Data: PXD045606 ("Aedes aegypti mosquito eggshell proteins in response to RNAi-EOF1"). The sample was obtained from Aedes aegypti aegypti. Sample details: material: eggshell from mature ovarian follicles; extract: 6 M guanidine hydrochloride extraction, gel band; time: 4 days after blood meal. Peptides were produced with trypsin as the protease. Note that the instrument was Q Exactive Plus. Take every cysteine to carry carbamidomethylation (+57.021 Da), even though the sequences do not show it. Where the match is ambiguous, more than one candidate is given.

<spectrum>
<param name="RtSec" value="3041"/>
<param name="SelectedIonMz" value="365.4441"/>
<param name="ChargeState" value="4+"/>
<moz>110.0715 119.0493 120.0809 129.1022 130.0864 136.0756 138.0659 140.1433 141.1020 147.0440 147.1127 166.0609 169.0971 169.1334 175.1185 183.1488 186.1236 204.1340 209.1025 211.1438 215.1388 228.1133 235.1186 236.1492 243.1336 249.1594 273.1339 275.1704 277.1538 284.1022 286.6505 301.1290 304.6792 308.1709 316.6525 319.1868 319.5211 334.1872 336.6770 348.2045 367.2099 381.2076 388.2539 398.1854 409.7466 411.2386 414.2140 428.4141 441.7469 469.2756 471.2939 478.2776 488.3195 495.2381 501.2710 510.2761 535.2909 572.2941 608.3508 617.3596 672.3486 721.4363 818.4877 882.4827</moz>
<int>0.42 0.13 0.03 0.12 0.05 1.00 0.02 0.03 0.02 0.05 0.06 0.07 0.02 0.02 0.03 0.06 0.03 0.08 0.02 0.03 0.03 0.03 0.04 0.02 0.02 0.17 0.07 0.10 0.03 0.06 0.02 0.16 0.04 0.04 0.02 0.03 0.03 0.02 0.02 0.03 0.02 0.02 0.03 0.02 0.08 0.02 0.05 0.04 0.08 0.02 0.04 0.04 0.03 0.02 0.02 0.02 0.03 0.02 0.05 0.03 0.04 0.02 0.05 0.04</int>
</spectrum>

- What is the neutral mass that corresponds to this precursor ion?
  1457.747 Da, obtained as 4 × (m/z − 1.00728).

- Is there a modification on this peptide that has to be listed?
  Yes. The peptide carries the following: oxidation on M8.

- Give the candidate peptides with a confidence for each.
  YLYHPLHM[Oxidation]IAGK (confidence 99%)

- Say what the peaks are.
  * 147.1127 = y1
* 204.1340 = y2
* 275.1704 = y3
* 388.2539 = y4
* 535.2909 = y5
* 672.3486 = y6
* 336.6770 = y6++
* 882.4827 = y8
* 441.7469 = y8++
* 510.2761 = y9++
* 277.1538 = b2
* 129.1022 = y1-H2O
* 130.0864 = y1-NH3
* 186.1236 = y2-H2O
* 471.2939 = y5-CH4SO
* 608.3508 = y6-CH4SO
* 304.6792 = y6-CH4SO++
* 721.4363 = y7-CH4SO
* 818.4877 = y8-CH4SO
* 409.7466 = y8-CH4SO++
* 478.2776 = y9-CH4SO++
* 249.1594 = a2
* 183.1488 = internal-PL-CO
* 211.1438 = internal-PL
* 235.1186 = internal-HP
* 273.1339 = internal-YH-CO
* 301.1290 = internal-YH
* 348.2045 = internal-HPL
* 398.1854 = internal-LHM[Oxidation]
* 414.2140 = internal-LYH
* 495.2381 = internal-PLHM[Oxidation]
* 110.0715 = immonium H
* 136.0756 = immonium Y

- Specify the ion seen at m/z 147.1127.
  m/z 147.1127 corresponds to y1, i.e. the last residue (K), charge 1+.

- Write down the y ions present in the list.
  y1, y2, y3, y4, y5, y6, y8 and y9.